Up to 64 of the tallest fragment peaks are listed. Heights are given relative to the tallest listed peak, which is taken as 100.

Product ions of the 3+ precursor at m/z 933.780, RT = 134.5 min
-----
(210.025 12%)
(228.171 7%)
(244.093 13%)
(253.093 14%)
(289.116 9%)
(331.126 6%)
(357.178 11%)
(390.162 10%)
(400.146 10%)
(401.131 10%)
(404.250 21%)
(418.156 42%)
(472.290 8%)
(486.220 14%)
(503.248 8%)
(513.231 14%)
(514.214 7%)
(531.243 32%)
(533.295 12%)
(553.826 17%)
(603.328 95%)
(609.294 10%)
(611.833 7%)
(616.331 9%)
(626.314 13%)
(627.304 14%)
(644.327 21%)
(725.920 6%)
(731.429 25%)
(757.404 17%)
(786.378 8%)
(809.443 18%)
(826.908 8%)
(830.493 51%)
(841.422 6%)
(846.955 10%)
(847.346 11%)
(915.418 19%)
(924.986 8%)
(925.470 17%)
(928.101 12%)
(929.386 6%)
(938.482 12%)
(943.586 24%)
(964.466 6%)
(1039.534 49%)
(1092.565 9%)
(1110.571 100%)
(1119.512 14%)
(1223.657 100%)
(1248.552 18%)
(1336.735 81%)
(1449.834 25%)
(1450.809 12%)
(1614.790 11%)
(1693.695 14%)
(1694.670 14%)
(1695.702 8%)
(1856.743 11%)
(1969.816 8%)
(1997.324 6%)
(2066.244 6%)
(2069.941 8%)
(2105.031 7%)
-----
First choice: GEETNRVEGFESGADDYIVKPFSPR
Conf.: 90%
PTMs: none | Elemental formula: C122H183N33O43 | Calculated mass: 2798.3148 Da | Matched intensity: 29% | Bonds covered: 9 of 24 | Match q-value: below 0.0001 | Precursor neutral mass: 2798.318 Da
Peaks accounted for: internal-GAD 244.093; internal-SGAD 331.126; y8++ 472.290; y9++ 553.826; y5 603.328; y6 731.429; b7 786.378; y7 830.493; b16++ 847.346; b8 915.418; parent-NH3+++ 928.101; y8 943.586; b10 1119.512; b11 1248.552; b16 1693.695; b17 1856.743; b18 1969.816

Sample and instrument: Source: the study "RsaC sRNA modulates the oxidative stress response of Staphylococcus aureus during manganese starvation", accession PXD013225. Sample: Staphylococcus aureus. Sample conditions: material: cytoplasmic proteins; method: label-free nanoLC-MS/MS. The digest was prepared with trypsin.